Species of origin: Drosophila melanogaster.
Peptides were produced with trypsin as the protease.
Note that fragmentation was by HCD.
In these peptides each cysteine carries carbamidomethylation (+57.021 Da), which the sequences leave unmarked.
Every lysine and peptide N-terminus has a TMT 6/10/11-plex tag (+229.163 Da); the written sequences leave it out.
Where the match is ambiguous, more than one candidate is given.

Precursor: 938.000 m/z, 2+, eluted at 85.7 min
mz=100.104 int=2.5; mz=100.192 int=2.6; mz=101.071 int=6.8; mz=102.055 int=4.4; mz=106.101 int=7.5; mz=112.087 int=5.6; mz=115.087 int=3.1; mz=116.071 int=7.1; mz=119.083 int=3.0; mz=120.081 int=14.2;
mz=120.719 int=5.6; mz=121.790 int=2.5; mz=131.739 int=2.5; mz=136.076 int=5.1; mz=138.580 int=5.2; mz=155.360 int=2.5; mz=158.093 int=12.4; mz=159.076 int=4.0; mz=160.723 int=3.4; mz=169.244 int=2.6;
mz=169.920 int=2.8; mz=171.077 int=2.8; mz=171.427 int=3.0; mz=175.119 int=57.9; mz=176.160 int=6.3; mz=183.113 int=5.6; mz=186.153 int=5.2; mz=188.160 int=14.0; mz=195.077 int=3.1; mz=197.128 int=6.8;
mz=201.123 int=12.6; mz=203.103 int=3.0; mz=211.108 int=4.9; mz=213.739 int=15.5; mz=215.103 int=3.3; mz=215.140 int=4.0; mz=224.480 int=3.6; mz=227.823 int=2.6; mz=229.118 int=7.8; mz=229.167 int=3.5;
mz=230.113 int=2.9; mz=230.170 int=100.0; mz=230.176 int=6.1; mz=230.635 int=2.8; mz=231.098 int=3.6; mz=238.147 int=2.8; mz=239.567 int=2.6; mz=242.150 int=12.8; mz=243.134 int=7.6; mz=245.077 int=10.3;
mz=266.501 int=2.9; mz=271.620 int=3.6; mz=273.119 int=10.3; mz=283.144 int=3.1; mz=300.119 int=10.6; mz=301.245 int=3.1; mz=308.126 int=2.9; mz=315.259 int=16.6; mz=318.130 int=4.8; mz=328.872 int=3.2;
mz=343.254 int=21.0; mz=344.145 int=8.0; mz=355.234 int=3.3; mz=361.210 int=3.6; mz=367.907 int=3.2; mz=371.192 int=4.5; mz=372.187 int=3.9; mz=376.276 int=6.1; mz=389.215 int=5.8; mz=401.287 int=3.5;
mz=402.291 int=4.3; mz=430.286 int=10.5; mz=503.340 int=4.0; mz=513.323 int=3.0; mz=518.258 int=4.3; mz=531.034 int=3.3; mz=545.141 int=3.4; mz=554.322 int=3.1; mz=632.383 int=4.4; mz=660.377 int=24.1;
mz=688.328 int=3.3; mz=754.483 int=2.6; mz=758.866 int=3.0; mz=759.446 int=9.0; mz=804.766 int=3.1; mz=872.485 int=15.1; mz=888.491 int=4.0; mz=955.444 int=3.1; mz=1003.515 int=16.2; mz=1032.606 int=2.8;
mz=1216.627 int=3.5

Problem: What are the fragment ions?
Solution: 175.119 [y1]; 389.215 [y3]; 518.258 [y4]; 872.485 [y7]; 343.254 [b1]; 430.286 [b2]; 660.377 [b4]; 759.446 [b5]; 888.491 [b6]; 1003.515 [b7]; 158.093 [y1-NH3]; 273.119 [y2-NH3]; 372.187 [y3-NH3]; 513.323 [b3-H2O]; 315.259 [a1]; 402.291 [a2]; 503.340 [a3]; 632.383 [a4]; 300.119 [int STE-H2O]; 318.130 [int STE]; 344.145 [int VED]; 355.234 [int LQL]; 371.192 [int QLE]; 101.071 [Imm-Q]; 102.055 [Imm-E]; 112.087 [Imm-R-NH3]; 230.170 [cleaved tag]

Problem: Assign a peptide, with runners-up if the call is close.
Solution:
- LSTEVEDLQLEVDR (very strong)

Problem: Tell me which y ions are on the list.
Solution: y1, y3, y4 and y7.

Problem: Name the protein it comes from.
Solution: Myosin heavy chain, muscle (Mhc, P05661), residues 1420 to 1433; it is shared, with other genes numbering 1.

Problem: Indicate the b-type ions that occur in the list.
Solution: b1, b2, b4, b5, b6 and b7.